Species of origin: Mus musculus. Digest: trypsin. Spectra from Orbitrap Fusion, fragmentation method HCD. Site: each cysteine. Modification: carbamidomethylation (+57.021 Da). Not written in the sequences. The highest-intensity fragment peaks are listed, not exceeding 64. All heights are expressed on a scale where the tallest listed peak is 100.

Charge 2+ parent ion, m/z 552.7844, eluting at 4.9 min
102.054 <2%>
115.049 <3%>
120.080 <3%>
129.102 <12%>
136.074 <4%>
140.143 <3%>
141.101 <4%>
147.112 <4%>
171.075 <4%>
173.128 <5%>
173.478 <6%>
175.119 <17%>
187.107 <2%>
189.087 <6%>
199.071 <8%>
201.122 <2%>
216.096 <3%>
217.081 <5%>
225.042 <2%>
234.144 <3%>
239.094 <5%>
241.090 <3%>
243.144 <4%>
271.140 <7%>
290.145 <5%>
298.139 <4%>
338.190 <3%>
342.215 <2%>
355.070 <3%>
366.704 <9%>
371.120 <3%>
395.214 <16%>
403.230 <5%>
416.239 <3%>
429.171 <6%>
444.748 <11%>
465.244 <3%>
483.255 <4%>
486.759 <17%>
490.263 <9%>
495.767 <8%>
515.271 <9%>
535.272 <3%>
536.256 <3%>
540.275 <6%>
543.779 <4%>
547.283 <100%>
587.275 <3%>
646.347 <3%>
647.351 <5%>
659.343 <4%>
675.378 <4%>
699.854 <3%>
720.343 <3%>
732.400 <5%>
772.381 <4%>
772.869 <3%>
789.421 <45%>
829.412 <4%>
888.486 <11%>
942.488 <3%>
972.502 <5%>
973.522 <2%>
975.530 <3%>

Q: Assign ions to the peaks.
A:
y1 +R 175.119
y2 +D 290.145
y3 +L 403.230
y4 +S 490.263
y5 +G 547.283
y6 +K[+114.0429] 789.421
y6(2+) 395.214
y7 +V 888.486
y7(2+) 444.748
b2 +ES 217.081
b2-H2O 199.071
b3-H2O 298.139
b4-H2O 540.275
a1 102.054
a2 189.087
precursor-H2O(2+) 543.779
int SL-CO 173.128
int SV 187.107
int SL 201.122
int VK[+114.0429] 342.215

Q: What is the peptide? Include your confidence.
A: {"ESVK[+114.0429]GSLDR": "99%"}

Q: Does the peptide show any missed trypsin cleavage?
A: None.

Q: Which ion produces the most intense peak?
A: For m/z 547.283, the assignment is y5: the last 5 residues (GSLDR), charge 1+.

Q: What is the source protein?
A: DCN1-like protein 1 (Dcun1d1, Q9QZ73), residues 54 to 62 (shared; other genes: 2).

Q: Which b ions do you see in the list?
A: b2.